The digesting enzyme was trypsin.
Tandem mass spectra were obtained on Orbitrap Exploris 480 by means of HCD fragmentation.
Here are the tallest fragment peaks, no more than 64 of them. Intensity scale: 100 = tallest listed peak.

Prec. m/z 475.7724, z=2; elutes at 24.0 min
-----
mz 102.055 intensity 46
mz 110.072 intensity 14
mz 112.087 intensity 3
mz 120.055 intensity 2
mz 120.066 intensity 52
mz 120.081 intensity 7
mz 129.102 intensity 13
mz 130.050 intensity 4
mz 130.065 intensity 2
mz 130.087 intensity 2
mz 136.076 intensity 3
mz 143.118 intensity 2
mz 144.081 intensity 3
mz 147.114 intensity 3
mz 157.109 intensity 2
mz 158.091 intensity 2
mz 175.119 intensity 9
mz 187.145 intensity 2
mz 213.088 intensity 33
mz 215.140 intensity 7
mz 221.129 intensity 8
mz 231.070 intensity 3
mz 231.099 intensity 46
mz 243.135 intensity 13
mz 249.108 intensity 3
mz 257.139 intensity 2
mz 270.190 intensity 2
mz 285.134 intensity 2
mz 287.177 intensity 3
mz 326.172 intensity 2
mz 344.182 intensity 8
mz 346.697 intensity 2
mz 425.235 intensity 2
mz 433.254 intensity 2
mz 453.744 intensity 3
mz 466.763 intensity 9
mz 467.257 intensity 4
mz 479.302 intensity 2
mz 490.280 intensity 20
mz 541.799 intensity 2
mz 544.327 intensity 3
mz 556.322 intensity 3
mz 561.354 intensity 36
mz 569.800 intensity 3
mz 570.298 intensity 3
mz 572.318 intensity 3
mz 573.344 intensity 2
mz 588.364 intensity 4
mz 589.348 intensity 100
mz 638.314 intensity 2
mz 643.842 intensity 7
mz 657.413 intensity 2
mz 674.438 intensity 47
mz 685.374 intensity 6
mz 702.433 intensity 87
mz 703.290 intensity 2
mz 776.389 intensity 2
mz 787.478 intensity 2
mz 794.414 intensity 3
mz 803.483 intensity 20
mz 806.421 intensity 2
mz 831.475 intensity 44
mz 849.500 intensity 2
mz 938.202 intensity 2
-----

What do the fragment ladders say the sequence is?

Precursor m/z = 475.7724, charge = 2+, neutral mass = 949.530 Da.

Take a proton (1.007) as the start and read the b series from the N-terminus:
b2 270.190: +269.183 = a mass that would fit L/I + R
b3 433.254: +163.064 = Y
b4 490.280: +57.026 = G
b5 589.348: +99.068 = V
b6 702.433: +113.085 = L/I
b7 831.475: +129.042 = E
MH+ - H2O - last b ion: 101.05 = T

That gives {269.183}YGVLET; these steps do not settle the rest. Leu and Ile weigh the same, so both are written L.

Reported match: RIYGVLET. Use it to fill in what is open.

269.183 = RI (calculated 269.185)
Total: 949.523 Da calculated, 949.530 Da from the precursor.

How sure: 0.99
Peaks accounted for: 102.055: y1-H2O; 112.087: imm. R-NH3; 120.066: y1; 136.076: imm. Y; 215.140: int. LE-CO; 231.099: y2-H2O; 243.135: int. LE; 249.108: y2; 270.190: b2; 344.182: y3-H2O; 433.254: b3; 466.763: prec-H2O²⁺; 467.257: prec-NH3²⁺; 490.280: b4; 561.354: a5; 572.318: b5-NH3; 589.348: b5; 674.438: a6; 702.433: b6; 803.483: a7; 831.475: b7